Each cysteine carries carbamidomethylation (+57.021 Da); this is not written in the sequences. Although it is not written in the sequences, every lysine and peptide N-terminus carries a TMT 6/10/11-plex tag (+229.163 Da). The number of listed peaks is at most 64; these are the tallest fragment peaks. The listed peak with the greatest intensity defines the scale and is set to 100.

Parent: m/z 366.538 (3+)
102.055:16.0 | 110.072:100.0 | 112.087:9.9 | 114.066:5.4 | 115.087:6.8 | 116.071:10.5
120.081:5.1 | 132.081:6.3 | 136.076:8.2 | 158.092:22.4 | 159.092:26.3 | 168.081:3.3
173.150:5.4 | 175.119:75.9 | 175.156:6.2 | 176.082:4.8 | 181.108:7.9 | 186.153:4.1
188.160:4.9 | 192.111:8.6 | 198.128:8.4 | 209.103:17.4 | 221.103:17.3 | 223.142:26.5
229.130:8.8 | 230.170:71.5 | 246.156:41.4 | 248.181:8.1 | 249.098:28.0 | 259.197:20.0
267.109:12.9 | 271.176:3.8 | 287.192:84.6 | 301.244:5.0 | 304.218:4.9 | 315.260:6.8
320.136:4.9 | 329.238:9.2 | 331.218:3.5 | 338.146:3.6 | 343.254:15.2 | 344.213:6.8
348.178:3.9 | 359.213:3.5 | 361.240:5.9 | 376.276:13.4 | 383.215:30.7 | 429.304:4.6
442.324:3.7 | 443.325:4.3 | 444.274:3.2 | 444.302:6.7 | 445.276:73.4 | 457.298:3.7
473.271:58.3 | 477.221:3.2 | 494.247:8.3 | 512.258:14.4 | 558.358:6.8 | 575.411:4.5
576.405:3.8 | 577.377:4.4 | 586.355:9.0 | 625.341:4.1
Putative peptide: GWLEHAR, probability 99%
Modifications: only the fixed ones; Molecular formula: C47[13C]4H77N14[15N]O12; Calculated mass: 1096.5981 Da; Matched intensity: 75%; From protein: Delta-1-pyrroline-5-carboxylate dehydrogenase, mitochondrial (aldh4a1, Q7SY23); Protein positions: 395-401; Organism: Danio rerio; Measured neutral mass: 1096.592 Da
Fragment matches:
ion	m/z
immonium H	110.072
b1	287.192
y1	175.119
a2	445.276
whole tag	230.170
b2	473.271
y2	246.156
y3	383.215
int(EH-18)	249.098
immonium W	159.092
y1-17	158.092
a1	259.197
int(HA)	209.103
immonium E	102.055
y4	512.258
int(EH)	267.109
immonium R-17	112.087
b3	586.355
y2-17	229.130
y3^2+	192.111
y4-18	494.247
int(HA-28)	181.108
a3	558.358
int(EHA-18)	320.136
y5	625.341
int(EHA)	338.146

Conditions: The biological material was derived from Danio rerio. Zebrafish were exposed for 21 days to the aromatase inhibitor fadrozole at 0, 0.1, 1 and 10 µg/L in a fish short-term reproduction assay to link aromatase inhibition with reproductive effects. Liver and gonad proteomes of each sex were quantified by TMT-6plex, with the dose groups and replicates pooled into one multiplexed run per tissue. Sample details: material: testis; time: 21 days exposure. Digestion of the proteins employed trypsin. Instrument for these spectra: Q Exactive.